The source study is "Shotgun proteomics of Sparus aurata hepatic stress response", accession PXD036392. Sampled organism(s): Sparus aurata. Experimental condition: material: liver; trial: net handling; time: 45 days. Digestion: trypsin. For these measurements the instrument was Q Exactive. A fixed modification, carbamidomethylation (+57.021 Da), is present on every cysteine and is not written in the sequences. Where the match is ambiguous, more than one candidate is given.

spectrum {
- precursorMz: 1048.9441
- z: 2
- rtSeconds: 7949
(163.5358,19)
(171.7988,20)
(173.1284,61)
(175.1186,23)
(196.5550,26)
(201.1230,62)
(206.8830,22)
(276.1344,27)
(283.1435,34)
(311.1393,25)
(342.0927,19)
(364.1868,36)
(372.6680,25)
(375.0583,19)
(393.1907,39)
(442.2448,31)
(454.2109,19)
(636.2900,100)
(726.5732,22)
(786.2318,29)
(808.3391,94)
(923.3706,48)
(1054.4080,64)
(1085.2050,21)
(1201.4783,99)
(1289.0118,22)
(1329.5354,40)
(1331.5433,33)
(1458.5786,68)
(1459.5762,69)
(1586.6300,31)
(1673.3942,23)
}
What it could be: not identified